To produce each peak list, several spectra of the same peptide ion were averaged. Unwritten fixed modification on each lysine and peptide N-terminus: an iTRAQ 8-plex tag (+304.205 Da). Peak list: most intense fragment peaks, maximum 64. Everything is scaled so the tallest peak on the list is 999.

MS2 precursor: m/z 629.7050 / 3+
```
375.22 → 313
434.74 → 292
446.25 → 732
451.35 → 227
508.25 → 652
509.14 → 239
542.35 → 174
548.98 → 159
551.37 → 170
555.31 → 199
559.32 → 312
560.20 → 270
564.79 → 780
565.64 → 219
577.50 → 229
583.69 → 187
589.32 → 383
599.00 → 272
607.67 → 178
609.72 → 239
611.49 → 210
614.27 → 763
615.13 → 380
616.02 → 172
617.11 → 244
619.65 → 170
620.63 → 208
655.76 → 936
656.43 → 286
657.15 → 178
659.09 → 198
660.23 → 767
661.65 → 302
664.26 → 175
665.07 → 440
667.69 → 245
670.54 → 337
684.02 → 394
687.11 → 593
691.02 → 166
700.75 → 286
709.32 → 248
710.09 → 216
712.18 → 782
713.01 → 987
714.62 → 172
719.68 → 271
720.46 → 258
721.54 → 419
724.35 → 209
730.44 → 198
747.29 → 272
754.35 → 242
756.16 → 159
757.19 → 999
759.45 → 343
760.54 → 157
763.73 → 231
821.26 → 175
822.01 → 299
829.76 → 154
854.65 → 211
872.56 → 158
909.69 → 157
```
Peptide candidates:
* HLAIEFLVTLAEAR 0.99
Matched intensity: 32%; Cleavages seen: 8 of 13
Interpreted peaks:
y3+	375.22
b5++	434.74
y4+	446.25
b6++	508.25
y5-NH3+	542.35
b2+	555.31
y5+	559.32
b7++	564.79
b8++	614.27
b9++	665.07
b10++	721.54
b11++	757.19
y7+	759.45
y7+ iso1	760.54
y8+	872.56

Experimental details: The biological material was derived from Arabidopsis thaliana. Fragmentation: CID. Fragment masses are of low resolution, good to about 0.5 m/z.